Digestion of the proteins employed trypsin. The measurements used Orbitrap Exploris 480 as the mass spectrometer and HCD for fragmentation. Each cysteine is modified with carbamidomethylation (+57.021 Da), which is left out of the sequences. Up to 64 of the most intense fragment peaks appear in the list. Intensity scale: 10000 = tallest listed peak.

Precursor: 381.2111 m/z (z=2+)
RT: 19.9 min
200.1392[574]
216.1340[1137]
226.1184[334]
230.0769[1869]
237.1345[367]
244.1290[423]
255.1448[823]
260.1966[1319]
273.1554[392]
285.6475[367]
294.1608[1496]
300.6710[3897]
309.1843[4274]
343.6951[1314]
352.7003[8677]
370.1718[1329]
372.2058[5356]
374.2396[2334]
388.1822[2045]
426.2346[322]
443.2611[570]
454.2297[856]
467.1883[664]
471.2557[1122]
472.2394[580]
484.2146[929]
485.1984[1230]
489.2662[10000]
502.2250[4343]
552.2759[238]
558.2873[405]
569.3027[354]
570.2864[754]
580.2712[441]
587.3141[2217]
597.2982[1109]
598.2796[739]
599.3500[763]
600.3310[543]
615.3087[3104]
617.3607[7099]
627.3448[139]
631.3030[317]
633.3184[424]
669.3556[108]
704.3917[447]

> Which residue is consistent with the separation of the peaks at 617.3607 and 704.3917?
They sit 87.0310 apart, and that matches serine (S) (residue mass 87.0320).

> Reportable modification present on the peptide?
Modifications to report: none.

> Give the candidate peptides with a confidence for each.
GSKDNIK
ID confidence: firm

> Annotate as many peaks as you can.
int SK: 216.13
int DN: 230.08
int KD: 244.13
b3-H2O: 255.14
y2: 260.20
b3: 273.16
y5-NH3++: 300.67
y5++: 309.18
y6-H2O++: 343.70
y6++: 352.70
b4-H2O: 370.17
prec-H2O++: 372.21
y3: 374.24
b4: 388.18
y4-H2O: 471.26
y4-NH3: 472.24
b5-H2O: 484.21
b5-NH3: 485.20
y4: 489.27
b5: 502.23
a6: 587.31
b6-H2O: 597.30
b6-NH3: 598.28
y5-H2O: 599.35
y5-NH3: 600.33
b6: 615.31
y5: 617.36
y6: 704.39

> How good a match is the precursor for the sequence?
Theoretical m/z 381.2112; mass error -0.4 ppm.

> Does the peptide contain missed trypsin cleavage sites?
Missed sites: 1, after K3.

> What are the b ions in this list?
b3, b4, b5 and b6.